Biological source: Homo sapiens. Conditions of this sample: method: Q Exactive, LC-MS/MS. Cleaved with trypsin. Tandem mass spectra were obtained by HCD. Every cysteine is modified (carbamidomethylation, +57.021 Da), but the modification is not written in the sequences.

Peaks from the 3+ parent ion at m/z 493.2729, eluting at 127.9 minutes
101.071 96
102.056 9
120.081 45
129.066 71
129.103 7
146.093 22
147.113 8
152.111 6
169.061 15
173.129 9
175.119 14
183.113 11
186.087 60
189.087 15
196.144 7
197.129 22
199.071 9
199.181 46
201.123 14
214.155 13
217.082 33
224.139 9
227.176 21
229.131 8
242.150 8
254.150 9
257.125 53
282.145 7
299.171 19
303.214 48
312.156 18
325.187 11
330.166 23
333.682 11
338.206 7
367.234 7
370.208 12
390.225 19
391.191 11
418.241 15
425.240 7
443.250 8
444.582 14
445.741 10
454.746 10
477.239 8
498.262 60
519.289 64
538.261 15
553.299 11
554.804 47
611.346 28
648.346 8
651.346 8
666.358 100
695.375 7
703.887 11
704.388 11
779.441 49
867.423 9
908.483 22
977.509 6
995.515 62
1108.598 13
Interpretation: AGQLLSELFTN[Deamidated]RK [fair, 80%]; or AGQLISELFTN[Deamidated]RK [speculative, 20%]
Neutral mass: 1476.797 Da
Fragment annotation (top candidate):
m/z 101.071: a2
m/z 102.056: imm. E
m/z 120.081: imm. F
m/z 129.066: b2
m/z 129.103: y1-H2O
m/z 147.113: y1
m/z 152.111: y2++
m/z 173.129: internal LS-CO
m/z 183.113: internal LS-H2O
m/z 186.087: internal GQ
m/z 189.087: internal SE-CO
m/z 199.071: internal SE-H2O
m/z 199.181: internal LL-CO
m/z 201.123: internal LS
m/z 214.155: internal QL-CO
m/z 217.082: internal SE
m/z 227.176: internal LL
m/z 229.131: a3
m/z 242.150: internal QL
m/z 257.125: b3
m/z 299.171: internal GQL
m/z 303.214: y2
m/z 312.156: internal LSE-H2O
m/z 330.166: internal LSE
m/z 333.682: y5++
m/z 370.208: b4
m/z 390.225: y6++
m/z 418.241: y3
m/z 443.250: internal LLSE
m/z 445.741: y7-H2O++
m/z 454.746: y7++
m/z 498.262: y8++
m/z 519.289: y4
m/z 553.299: b6-NH3
m/z 554.804: y9++
m/z 611.346: y10++
m/z 648.346: y5-H2O
m/z 666.358: y5
m/z 695.375: y12-NH3++
m/z 703.887: y12++
m/z 704.388: y12++ isotope
m/z 779.441: y6
m/z 908.483: y7
m/z 977.509: y8-H2O
m/z 995.515: y8
m/z 1108.598: y9